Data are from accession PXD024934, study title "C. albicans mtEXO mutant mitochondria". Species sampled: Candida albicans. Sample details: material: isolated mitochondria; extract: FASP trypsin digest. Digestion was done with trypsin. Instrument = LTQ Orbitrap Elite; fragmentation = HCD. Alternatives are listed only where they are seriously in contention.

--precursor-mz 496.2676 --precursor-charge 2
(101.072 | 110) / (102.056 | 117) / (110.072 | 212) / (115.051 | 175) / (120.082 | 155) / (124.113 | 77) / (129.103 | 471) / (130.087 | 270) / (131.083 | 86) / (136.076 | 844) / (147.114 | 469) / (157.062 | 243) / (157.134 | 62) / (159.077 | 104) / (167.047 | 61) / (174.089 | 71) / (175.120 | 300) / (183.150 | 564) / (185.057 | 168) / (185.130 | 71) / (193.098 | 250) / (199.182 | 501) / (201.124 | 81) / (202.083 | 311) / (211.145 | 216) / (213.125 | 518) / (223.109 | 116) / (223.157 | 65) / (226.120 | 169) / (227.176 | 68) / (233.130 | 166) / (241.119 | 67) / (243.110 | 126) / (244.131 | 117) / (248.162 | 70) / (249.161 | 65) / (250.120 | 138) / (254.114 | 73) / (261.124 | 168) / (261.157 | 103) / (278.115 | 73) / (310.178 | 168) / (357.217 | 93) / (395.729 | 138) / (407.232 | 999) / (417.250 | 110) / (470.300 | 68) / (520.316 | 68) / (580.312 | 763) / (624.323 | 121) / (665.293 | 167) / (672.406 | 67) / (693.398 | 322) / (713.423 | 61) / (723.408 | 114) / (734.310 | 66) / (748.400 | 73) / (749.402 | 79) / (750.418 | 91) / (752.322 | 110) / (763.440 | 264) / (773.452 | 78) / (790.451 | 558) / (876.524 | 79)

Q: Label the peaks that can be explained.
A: y1 +R 175.12; y3 +IE 417.25; y4 +Y 580.31; y5 +I 693.40; y6 +P 790.45; y6(2+) 395.73; b2 +SN 202.08; b2-17 185.06; a2 174.09; Imm-E 102.06; Imm-Y 136.08

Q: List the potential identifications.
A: SNPIYIER, 99%
Further peaks fit a co-eluting peptide: IIDKIPYK, 2+, precursor 495.31. Ions: y1 147.11; b2 227.18; y2 310.18; y3 407.23; b4 470.30; y4 520.32; y6 763.44; y7 876.52